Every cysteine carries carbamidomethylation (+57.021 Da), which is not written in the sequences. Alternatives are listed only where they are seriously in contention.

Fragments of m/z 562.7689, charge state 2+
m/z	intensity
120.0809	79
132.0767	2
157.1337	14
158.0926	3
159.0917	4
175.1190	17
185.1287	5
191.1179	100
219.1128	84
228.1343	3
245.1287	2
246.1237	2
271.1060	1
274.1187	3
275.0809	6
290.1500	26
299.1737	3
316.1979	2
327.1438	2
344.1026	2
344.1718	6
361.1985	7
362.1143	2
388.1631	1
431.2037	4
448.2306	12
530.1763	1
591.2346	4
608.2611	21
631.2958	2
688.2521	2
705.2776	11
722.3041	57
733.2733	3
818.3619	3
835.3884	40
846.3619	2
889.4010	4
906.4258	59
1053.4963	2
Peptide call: AFALNCSWR
Confidence in the match: near certain, 99%
Elemental formula: C50H73N15O13S; Backbone bonds with an ion: 8 of 8; Measured neutral mass: 1123.523 Da; Order taken from the database: none
Ions assigned:
120.0809	79	immonium F
132.0767	2	?
157.1337	14	internal-AL-CO
158.0926	3	y1-NH3
159.0917	4	immonium W
175.1190	17	y1
185.1287	5	internal-AL
191.1179	100	a2
219.1128	84	b2
228.1343	3	internal-LN
245.1287	2	?
246.1237	2	internal-SW-CO
271.1060	1	?
274.1187	3	internal-SW
275.0809	6	internal-NC
290.1500	26	b3
299.1737	3	internal-ALN
316.1979	2	?
327.1438	2	?
344.1026	2	internal-NCS-H2O
344.1718	6	y2-NH3
361.1985	7	y2
362.1143	2	internal-NCS
388.1631	1	internal-LNC
431.2037	4	y3-NH3
448.2306	12	y3
530.1763	1	?
591.2346	4	y4-NH3
608.2611	21	y4
631.2958	2	?
688.2521	2	?
705.2776	11	y5-NH3
722.3041	57	y5
733.2733	3	?
818.3619	3	y6-NH3
835.3884	40	y6
846.3619	2	?
889.4010	4	y7-NH3
906.4258	59	y7
1053.4963	2	y8

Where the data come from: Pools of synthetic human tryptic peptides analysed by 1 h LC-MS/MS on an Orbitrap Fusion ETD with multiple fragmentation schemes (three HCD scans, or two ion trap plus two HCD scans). Recorded for this sample: run type: standard. The data were collected using HCD fragmentation. Source: synthetic peptides.